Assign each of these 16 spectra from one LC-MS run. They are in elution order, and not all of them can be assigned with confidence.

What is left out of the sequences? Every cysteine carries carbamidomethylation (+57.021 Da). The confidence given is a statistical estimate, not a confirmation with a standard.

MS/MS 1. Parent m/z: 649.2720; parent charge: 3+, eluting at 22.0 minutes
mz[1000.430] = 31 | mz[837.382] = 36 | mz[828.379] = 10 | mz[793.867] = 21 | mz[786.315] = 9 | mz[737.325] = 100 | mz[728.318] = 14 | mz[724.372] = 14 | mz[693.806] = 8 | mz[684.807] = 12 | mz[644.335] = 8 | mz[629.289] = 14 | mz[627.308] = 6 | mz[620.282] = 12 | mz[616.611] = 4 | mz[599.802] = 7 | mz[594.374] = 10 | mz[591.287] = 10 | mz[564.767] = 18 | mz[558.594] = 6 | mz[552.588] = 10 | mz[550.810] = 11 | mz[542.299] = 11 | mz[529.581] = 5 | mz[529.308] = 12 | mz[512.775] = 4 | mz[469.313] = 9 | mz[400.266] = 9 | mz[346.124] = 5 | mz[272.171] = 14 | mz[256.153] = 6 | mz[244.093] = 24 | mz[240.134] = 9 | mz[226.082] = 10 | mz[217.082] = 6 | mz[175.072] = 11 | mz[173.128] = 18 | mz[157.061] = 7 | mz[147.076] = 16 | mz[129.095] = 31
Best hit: SSSISEEKGDS[Phospho]DDEKPR (near certain)
Mods: phosphorylation on S11
Measured neutral mass: 1944.794 Da
Identified fragments:
a2: 147.076
b2-H2O: 157.061
b2: 175.072
internal SE: 217.082
b3-H2O: 244.093
y4-H2O++: 256.153
y2: 272.171
internal SEE: 346.124
y3: 400.266
y4: 529.308
y10-H3PO4++: 564.767
p-H3PO4+++: 616.611
y5-NH3: 627.308
y11-H3PO4++: 629.289
y5: 644.335
y12-H3PO4++: 693.806
y13-H3PO4++: 737.325
y13++: 786.315
y14-H3PO4++: 793.867
y7-H3PO4: 828.379
y15-H3PO4++: 837.382
y9-H3PO4: 1000.430

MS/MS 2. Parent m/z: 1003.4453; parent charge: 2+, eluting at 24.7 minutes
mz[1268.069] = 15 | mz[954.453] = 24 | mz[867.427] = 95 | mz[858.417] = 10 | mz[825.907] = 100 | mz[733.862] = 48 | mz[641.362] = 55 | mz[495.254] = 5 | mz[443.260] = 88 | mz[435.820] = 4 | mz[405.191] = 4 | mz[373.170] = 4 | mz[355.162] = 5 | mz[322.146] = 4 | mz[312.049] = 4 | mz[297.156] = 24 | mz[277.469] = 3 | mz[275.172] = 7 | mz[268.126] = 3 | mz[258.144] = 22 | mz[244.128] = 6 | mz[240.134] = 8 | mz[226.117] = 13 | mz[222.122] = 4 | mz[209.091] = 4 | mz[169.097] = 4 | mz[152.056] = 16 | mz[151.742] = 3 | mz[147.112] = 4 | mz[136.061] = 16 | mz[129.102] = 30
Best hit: SST[Phospho]PSHGQTTATEPTPAQK (likely); or S[Phospho]STPSHGQTTATEPTPAQK (long shot)
Too few site-determining ions to place the modification firmly.
Measured neutral mass: 2004.876 Da
Identified fragments for the first candidate:
y1-H2O: 129.102
y1: 147.112
internal PA: 169.097
y2-NH3: 258.144
y2: 275.172
internal PAQ: 297.156
b4-H3PO4: 355.162
y4: 443.260
internal PTPAQ: 495.254
y6: 641.362
y14++: 733.862
y16++: 825.907
y17-H3PO4++: 867.427
p-H3PO4++: 954.453

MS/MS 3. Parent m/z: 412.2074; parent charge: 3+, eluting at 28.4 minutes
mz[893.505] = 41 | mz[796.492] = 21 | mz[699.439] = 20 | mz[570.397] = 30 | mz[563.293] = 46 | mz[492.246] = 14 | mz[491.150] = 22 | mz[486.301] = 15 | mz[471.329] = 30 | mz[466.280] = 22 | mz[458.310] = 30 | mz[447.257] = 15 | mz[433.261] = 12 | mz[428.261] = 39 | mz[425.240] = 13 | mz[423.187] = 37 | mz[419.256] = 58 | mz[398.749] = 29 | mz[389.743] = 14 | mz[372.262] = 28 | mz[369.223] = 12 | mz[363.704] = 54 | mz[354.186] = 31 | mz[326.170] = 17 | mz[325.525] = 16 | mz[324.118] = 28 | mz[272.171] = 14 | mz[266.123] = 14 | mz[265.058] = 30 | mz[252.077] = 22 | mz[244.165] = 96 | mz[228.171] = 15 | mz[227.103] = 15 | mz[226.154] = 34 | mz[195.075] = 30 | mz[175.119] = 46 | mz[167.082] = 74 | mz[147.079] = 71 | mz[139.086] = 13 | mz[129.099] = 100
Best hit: SSPS[Phospho]PEVVKPK (likely); or SS[Phospho]PSPEVVKPK (long shot)
Too few site-determining ions to place the modification firmly.
Measured neutral mass: 1233.600 Da
Identified fragments for the first candidate:
y2-H2O: 226.154
y2: 244.165
internal PEV: 326.170
y9+++: 354.186
y3: 372.262
y7-H2O++: 389.743
y7++: 398.749
internal PEVV: 425.240
y8-H3PO4++: 433.261
y4: 471.329
internal PS[Phospho]PE: 491.150
y5: 570.397
y6: 699.439
y7: 796.492

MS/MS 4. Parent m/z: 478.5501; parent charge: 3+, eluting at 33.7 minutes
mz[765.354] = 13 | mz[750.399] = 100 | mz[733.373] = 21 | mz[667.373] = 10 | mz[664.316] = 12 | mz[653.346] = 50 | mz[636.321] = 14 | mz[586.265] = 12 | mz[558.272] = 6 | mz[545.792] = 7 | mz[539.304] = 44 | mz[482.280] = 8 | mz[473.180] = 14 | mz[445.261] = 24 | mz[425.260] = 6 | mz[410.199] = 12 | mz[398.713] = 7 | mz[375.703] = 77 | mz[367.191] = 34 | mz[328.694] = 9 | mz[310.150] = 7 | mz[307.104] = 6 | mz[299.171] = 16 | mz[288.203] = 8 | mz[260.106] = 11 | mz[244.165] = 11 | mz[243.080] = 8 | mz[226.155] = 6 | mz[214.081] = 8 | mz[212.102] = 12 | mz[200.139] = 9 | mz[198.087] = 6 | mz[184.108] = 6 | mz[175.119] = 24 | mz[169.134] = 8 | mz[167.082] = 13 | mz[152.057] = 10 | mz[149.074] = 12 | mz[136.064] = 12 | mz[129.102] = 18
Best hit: MQSS[Phospho]GIPNGGHIR (toss-up); or MQS[Phospho]SGIPNGGHIR (toss-up)
Too few site-determining ions to place the modification firmly.
Measured neutral mass: 1432.628 Da
Identified fragments for the first candidate:
y1: 175.119
internal PN-CO: 184.108
internal PN: 212.102
b2-NH3: 243.080
b2: 260.106
y2: 288.203
y7-NH3++: 367.191
y7++: 375.703
y3: 425.260
b5-H3PO4: 473.180
y4: 482.280
y5: 539.304
b6-H3PO4: 586.265
y6-NH3: 636.321
y6: 653.346
y7-NH3: 733.373
y7: 750.399

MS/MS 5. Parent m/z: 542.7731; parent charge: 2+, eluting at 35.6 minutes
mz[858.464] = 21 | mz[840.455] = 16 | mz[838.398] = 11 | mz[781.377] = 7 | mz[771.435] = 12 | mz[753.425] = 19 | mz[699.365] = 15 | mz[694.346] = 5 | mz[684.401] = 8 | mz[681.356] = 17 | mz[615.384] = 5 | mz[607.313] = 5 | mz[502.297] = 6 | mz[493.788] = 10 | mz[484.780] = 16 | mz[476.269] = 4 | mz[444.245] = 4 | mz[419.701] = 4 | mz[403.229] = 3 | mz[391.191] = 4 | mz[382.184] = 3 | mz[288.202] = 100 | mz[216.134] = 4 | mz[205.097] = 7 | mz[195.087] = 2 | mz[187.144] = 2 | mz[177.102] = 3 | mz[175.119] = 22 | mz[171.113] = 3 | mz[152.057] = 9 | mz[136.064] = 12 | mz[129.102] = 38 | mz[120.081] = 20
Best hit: KSSS[Phospho]LVDIR (very likely); or KSS[Phospho]SLVDIR (long shot)
Too few site-determining ions to place the modification firmly.
Mods: phosphorylation on S4
Measured neutral mass: 1083.532 Da
Identified fragments for the first candidate:
y1: 175.119
b2: 216.134
y2: 288.202
y3: 403.229
p-H3PO4++: 493.788
y4: 502.297
y5: 615.384
y6-H3PO4: 684.401
b7-H3PO4: 699.365
y7-H3PO4: 771.435
y8-H3PO4: 858.464

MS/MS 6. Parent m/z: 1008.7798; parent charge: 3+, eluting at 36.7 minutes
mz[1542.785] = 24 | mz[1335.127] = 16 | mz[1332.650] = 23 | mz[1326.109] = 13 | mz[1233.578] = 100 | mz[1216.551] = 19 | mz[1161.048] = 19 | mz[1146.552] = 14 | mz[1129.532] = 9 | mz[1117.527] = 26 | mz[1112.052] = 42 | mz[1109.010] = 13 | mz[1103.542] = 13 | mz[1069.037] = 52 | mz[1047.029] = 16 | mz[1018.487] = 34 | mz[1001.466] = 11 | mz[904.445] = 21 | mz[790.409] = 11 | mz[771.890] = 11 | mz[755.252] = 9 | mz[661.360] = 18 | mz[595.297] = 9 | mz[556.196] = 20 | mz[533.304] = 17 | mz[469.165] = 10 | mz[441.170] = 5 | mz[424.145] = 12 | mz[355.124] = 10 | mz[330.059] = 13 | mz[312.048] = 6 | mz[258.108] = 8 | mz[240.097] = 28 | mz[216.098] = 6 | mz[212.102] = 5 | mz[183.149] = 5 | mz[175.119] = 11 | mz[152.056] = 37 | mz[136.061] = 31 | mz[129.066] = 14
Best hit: EQDNSESPNGRTS[Phospho]PLVSQNNEQGSTLR (likely); or EQDNSESPNGRT[Phospho]SPLVSQNNEQGSTLR (long shot)
Too few site-determining ions to place the modification firmly.
Measured neutral mass: 3023.318 Da
Identified fragments for the first candidate:
y1: 175.119
internal PN: 212.102
internal SQ: 216.098
b2-H2O: 240.097
b2: 258.108
b3-H2O: 355.124
b4-H2O: 469.165
y5: 533.304
b5-H2O: 556.196
y6: 661.360
y14++: 771.890
y7: 790.409
y8: 904.445
y9-NH3: 1001.466
y9: 1018.487
y20-H3PO4++: 1069.037
y20-H2O++: 1109.010
y10-NH3: 1129.532
y10: 1146.552
y11-NH3: 1216.551
y11: 1233.578
y12: 1332.650
y25-H3PO4++: 1335.127
y14: 1542.785

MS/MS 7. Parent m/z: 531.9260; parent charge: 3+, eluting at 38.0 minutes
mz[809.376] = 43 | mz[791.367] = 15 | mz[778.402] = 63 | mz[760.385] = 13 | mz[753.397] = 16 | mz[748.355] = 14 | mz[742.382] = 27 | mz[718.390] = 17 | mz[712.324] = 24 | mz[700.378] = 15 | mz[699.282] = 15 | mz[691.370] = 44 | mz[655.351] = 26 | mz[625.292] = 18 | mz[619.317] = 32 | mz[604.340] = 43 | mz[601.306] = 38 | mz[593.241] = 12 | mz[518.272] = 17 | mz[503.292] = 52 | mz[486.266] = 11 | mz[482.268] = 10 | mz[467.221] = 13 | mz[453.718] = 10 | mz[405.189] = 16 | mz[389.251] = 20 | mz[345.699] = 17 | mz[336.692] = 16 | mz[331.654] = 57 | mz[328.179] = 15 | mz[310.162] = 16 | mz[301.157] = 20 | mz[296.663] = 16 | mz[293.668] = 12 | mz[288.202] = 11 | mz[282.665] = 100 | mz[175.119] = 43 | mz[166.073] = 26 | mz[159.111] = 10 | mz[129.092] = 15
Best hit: S[Phospho]PTHLTVSSTNTLR (likely); or SPT[Phospho]HLTVSSTNTLR (long shot)
Too few site-determining ions to place the modification firmly.
Measured neutral mass: 1592.756 Da
Identified fragments for the first candidate:
y1: 175.119
y2: 288.202
y5-H2O++: 293.668
b6-H3PO4++: 310.162
y3: 389.251
b4-H3PO4: 405.189
y4-NH3: 486.266
y4: 503.292
b5-H3PO4: 518.272
y5: 604.340
b6-H3PO4: 619.317
y6: 691.370
b6-H2O: 699.282
b7-H3PO4: 718.390
y7-H2O: 760.385
y7: 778.402

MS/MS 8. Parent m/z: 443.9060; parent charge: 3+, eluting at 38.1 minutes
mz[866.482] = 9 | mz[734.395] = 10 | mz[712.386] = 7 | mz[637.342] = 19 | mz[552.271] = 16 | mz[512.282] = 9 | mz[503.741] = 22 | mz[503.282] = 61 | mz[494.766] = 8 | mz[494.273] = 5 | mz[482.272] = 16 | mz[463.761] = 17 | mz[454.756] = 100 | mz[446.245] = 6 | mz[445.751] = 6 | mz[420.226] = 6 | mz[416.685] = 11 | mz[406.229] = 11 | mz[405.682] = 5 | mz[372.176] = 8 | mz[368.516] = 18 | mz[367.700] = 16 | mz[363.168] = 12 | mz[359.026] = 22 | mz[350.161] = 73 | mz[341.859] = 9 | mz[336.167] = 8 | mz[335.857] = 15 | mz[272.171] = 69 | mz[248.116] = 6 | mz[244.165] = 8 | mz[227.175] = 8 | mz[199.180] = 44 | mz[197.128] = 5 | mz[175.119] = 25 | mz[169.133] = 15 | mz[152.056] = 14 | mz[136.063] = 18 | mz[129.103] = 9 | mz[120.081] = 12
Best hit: LLPPVGTGRS[Phospho]PR (very likely)
Mods: phosphorylation on S10
Measured neutral mass: 1328.696 Da
Identified fragments:
internal PV-CO: 169.133
y1: 175.119
internal PV: 197.128
a2: 199.180
b2: 227.175
y2: 272.171
y9+++: 336.167
y10+++: 368.516
y7++: 405.682
y8-H3PO4++: 406.229
y9-H3PO4++: 454.756
y10-H3PO4++: 503.282
y9++: 503.741
y10++: 552.271
y7-H3PO4: 712.386

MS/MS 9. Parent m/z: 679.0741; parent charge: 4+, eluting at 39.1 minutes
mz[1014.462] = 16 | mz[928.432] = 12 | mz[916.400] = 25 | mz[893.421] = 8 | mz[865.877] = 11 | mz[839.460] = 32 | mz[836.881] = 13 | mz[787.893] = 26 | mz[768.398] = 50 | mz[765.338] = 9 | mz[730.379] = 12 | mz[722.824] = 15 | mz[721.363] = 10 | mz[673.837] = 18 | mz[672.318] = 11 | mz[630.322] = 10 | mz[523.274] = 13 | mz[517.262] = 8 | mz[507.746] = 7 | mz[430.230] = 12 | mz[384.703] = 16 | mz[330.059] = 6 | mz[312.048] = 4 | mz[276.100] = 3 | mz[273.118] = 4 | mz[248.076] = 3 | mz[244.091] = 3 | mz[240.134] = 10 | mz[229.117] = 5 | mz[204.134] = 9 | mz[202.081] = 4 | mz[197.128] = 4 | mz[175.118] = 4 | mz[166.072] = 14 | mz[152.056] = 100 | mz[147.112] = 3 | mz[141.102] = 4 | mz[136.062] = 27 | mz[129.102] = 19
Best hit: EKGPTTGEGALDLSDVHS[Phospho]PPKSPEGK (very likely)
Mods: phosphorylation on S18
Measured neutral mass: 2712.267 Da
Identified fragments:
y1-H2O: 129.102
y1: 147.112
y2: 204.134
b2-H2O: 240.134
internal GEG: 244.091
y4: 430.230
y5: 517.262
y10-H3PO4++: 523.274
y12-H3PO4++: 630.322
y13-H3PO4++: 673.837
y13++: 722.824
y14-H3PO4++: 730.379
y15-H3PO4++: 787.893
y15++: 836.881
y8: 839.460
y16++: 893.421
b10: 928.432

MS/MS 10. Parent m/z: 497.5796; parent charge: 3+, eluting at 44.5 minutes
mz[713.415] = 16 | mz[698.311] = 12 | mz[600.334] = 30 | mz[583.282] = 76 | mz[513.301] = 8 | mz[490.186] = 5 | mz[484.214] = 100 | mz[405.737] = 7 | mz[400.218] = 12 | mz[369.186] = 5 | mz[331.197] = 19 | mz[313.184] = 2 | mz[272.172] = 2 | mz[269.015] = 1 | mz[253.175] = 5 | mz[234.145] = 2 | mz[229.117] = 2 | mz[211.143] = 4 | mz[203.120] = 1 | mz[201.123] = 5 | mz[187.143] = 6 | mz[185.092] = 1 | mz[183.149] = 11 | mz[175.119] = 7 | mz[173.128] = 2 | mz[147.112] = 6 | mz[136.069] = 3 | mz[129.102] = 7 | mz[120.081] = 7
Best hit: RPDDVPLSLS[Phospho]PSK (near certain)
Mods: phosphorylation on S10
Measured neutral mass: 1489.717 Da
Identified fragments:
y1-H2O: 129.102
y1: 147.112
internal LS-CO: 173.128
internal PL-CO: 183.149
internal PS: 185.092
internal LS: 201.123
internal PL: 211.143
y2: 234.145
y3-H2O: 313.184
y3: 331.197
b3: 369.186
y4-H3PO4: 400.218
y8-H3PO4++: 405.737
b4: 484.214
y5-H3PO4: 513.301
b5: 583.282
y6-H3PO4: 600.334
y6: 698.311
y7-H3PO4: 713.415

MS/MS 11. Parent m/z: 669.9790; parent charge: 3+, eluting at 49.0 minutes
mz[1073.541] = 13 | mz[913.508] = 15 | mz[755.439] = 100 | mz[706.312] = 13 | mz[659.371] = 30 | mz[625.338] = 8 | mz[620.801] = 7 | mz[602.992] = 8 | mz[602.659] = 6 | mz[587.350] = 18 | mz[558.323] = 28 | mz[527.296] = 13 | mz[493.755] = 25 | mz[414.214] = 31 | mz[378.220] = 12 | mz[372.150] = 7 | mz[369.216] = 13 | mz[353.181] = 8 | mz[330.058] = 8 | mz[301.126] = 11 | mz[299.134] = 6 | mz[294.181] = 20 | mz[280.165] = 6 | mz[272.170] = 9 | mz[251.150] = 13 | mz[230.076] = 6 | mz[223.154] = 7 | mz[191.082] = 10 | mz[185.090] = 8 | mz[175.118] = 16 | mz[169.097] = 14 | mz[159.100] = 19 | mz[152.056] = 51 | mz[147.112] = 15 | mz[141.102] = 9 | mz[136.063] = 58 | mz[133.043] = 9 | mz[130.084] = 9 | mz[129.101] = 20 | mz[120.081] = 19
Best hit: SSSQPS[Phospho]PAICSAPATLTPR (toss-up); or S[Phospho]SSQPSPAICSAPATLTPR (long shot); or SSS[Phospho]QPSPAICSAPATLTPR (long shot); or SS[Phospho]SQPSPAICSAPATLTPR (long shot)
Too few site-determining ions to place the modification firmly.
Measured neutral mass: 2006.915 Da
Identified fragments for the first candidate:
imm C(cam): 133.043
y1: 175.118
y2: 272.170
y5++: 294.181
y7-H2O++: 369.216
b4-H2O: 372.150
y7++: 378.220
y5: 587.350
y7: 755.439
y9: 913.508
y10: 1073.541

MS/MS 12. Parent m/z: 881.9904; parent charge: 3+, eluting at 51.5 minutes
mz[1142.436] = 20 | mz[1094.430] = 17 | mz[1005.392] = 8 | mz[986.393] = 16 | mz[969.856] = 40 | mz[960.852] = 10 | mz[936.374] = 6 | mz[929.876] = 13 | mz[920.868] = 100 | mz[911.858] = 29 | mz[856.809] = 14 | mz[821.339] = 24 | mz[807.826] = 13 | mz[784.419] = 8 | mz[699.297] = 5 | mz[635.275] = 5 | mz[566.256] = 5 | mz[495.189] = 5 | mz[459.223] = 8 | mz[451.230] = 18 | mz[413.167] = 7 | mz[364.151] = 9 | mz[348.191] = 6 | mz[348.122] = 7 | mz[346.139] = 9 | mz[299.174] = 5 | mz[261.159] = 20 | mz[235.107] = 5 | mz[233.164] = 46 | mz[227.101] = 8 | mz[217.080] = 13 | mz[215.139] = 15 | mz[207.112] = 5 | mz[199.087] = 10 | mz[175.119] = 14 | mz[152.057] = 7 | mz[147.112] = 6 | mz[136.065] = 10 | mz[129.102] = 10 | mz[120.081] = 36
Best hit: IFSEMPEGESAQHS[Phospho]DGES[Phospho]DFER (likely); or IFSEMPEGES[Phospho]AQHSDGES[Phospho]DFER (long shot)
Too few site-determining ions to place the modification firmly.
Measured neutral mass: 2642.949 Da
Identified fragments for the first candidate:
imm F: 120.081
y1: 175.119
a2: 233.164
b2: 261.159
internal FSE-H2O: 346.139
internal SEM: 348.122
b3: 348.191
internal FSE: 364.151
internal PEGE: 413.167
y3: 451.230
b4-H2O: 459.223
internal FSEM: 495.189
y4: 566.256
y5-H3PO4: 635.275
y7-H3PO4: 821.339
y15-H3PO4++: 856.809
y8-H3PO4: 936.374
y17-H3PO4++: 969.856

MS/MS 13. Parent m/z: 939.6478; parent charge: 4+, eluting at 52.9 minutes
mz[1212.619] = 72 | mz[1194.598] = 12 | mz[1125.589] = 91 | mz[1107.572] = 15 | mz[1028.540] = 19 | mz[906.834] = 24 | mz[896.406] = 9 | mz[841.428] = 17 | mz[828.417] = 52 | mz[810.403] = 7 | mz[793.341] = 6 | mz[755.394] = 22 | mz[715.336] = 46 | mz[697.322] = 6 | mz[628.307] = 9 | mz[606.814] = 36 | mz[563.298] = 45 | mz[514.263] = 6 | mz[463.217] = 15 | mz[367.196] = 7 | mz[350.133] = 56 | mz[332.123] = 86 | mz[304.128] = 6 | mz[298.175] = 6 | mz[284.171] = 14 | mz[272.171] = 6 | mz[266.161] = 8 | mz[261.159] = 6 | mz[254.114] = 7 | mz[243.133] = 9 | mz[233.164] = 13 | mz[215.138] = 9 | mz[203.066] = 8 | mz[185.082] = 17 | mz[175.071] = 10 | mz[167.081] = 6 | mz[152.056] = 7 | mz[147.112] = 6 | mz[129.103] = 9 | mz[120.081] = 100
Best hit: DSFIENSSSNCTSGSS[Phospho]KPNS[Phospho]PSISPSILSNTEHK (long shot); or DSFIENSSSNCTS[Phospho]GSSKPNS[Phospho]PSISPSILSNTEHK (long shot); or DSFIENSSS[Phospho]NCTSGSSKPNS[Phospho]PSISPSILSNTEHK (long shot); or DSFIENSS[Phospho]SNCTSGSSKPNS[Phospho]PSISPSILSNTEHK (long shot)
Too few site-determining ions to place the modification firmly.
Measured neutral mass: 3754.562 Da
Identified fragments for the first candidate:
imm F: 120.081
y1-H2O: 129.103
y1: 147.112
a2: 175.071
b2: 203.066
internal IE-CO: 215.138
internal FI-CO: 233.164
internal IE: 243.133
internal FI: 261.159
y2-H2O: 266.161
y2: 284.171
internal PSI: 298.175
b3-H2O: 332.123
b3: 350.133
b4: 463.217
y4: 514.263
y10++: 563.298
y11++: 606.814
y5: 628.307
y6-H2O: 697.322
y6: 715.336
y14++: 755.394
b7: 793.341
y7-H2O: 810.403
y7: 828.417
y9: 1028.540
y10-H2O: 1107.572
y10: 1125.589
y11-H2O: 1194.598
y11: 1212.619

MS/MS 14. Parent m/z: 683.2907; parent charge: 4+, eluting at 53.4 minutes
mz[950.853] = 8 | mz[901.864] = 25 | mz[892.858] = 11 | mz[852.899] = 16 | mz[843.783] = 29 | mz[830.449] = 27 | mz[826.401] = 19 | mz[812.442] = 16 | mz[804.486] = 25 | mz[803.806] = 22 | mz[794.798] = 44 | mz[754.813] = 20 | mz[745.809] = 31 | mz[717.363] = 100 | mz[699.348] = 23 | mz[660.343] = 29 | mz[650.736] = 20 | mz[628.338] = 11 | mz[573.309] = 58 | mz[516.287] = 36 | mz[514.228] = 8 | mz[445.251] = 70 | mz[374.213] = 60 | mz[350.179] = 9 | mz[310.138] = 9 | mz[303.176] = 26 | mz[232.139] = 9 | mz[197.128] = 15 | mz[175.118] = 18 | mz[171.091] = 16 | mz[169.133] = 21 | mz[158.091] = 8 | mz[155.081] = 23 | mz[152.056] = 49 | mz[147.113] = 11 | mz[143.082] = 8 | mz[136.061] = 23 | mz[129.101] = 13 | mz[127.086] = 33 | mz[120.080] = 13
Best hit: GPPDFS[Phospho]SDEEREPT[Phospho]PVLGSGAAAAGR (toss-up); or GPPDFSS[Phospho]DEEREPT[Phospho]PVLGSGAAAAGR (long shot); or GPPDFS[Phospho]S[Phospho]DEEREPTPVLGSGAAAAGR (long shot)
Too few site-determining ions to place the modification firmly.
Measured neutral mass: 2729.134 Da
Identified fragments for the first candidate:
imm F: 120.080
a2: 127.086
internal AA: 143.082
b2: 155.081
y1-NH3: 158.091
internal PV-CO: 169.133
y1: 175.118
internal PV: 197.128
y2: 232.139
y3: 303.176
internal PPD: 310.138
y9-H2O++: 350.179
y4: 374.213
y5: 445.251
b5: 514.228
y6: 516.287
y7: 573.309
y8: 660.343
y9-H2O: 699.348
y9: 717.363
b14-H3PO4++: 803.806
y10-H2O: 812.442
y10: 830.449
b14-H2O++: 843.783
b16-H3PO4++: 901.864
b16++: 950.853

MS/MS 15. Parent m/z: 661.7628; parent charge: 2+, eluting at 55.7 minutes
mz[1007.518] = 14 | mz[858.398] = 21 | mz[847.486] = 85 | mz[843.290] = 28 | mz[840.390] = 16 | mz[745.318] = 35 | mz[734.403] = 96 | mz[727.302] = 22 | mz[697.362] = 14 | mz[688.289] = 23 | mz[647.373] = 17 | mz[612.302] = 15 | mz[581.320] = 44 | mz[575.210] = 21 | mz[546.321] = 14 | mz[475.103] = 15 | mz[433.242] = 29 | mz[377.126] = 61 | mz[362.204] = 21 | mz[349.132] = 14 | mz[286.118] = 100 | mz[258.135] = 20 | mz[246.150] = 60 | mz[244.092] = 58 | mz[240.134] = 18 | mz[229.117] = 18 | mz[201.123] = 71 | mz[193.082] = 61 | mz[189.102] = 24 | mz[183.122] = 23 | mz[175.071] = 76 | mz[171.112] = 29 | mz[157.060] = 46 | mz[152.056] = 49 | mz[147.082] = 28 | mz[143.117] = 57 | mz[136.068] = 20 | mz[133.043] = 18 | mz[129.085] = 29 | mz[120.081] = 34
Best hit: GLS[Phospho]ASTMDLSSSS (long shot); or GLSAS[Phospho]TMDLSSSS (long shot); or GLSAST[Phospho]MDLSSSS (long shot)
Too few site-determining ions to place the modification firmly.
Measured neutral mass: 1321.511 Da
Identified fragments for the first candidate:
a2: 143.117
b2: 171.112
y2-H2O: 175.071
y2: 193.082
b3-H3PO4: 240.134
y4-H2O: 349.132
b8-H3PO4: 745.318
b8: 843.290
b9-H3PO4: 858.398

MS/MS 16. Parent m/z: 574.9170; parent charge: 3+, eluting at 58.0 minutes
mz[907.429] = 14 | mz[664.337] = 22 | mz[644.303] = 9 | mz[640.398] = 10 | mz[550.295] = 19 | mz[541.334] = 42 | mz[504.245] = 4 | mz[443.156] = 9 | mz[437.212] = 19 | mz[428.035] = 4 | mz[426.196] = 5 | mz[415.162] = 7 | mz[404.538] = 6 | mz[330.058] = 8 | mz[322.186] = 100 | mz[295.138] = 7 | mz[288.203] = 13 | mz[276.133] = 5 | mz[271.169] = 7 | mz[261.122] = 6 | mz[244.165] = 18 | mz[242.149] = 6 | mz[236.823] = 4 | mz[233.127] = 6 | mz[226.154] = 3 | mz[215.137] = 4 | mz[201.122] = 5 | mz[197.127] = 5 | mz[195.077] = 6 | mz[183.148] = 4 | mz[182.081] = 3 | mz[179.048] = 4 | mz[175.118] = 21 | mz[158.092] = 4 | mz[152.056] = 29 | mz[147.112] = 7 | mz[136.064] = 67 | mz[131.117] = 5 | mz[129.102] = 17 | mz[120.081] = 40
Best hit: LQDS[Phospho]FASETNLDFR (toss-up); or LQDSFAS[Phospho]ETNLDFR (long shot); or LQDSFASET[Phospho]NLDFR (long shot)
Too few site-determining ions to place the modification firmly.
Measured neutral mass: 1721.729 Da
Identified fragments for the first candidate:
imm F: 120.081
y1-NH3: 158.092
y1: 175.118
b2: 242.149
y2: 322.186
b4-H3PO4: 426.196
y3: 437.212
y4: 550.295
b6-H3PO4: 644.303
y5: 664.337

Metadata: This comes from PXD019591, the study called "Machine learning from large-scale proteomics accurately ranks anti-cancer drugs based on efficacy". Species sampled: Homo sapiens. Experimental condition: material: cancer cell line. Enzymatic digestion was performed using trypsin. What were the spectra measured on? Q Exactive Plus.